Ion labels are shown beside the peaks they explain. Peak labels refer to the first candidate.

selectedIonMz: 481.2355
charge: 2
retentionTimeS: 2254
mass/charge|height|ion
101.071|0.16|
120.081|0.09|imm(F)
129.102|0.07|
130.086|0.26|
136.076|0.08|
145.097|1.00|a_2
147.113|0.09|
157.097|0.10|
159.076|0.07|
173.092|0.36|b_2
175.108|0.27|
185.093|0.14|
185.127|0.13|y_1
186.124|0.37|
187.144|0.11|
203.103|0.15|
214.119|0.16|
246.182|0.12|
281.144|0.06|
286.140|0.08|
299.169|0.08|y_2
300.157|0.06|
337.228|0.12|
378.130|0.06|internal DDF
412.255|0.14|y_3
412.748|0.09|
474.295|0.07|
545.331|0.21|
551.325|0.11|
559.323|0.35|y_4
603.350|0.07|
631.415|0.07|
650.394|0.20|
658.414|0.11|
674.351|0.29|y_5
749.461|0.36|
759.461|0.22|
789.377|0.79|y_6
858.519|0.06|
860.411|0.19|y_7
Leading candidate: TADDFLNR[Label:13C(6)15N(4)]
Estimated confidence: firm
Modifications: a heavy SILAC label on R8
Chemical formula: C34[13C]6H62N8[15N]4O15
Matched intensity: 46%
Backbone bonds with an ion: 7 of 7
Taxon: Homo sapiens
Order not shown by the fragments: none

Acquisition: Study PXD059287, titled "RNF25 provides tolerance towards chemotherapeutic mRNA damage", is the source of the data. Species of origin: Homo sapiens. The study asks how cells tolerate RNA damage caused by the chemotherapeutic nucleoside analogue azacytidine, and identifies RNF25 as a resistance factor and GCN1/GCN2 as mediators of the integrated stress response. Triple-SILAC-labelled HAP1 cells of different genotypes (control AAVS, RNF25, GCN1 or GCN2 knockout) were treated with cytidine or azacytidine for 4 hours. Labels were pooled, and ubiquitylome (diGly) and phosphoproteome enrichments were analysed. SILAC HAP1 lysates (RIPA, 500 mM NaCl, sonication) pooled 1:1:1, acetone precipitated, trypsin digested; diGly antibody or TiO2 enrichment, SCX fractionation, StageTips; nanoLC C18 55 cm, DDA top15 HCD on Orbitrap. Recorded for this sample: strain: HAP1; material: cells; dose: 5 µM; time: 4 hours; extract: diGly (ubiquitin remnant) peptide enrichment. Proteins were cut into peptides with trypsin. Fragmentation by HCD; spectra measured on Q Exactive Plus.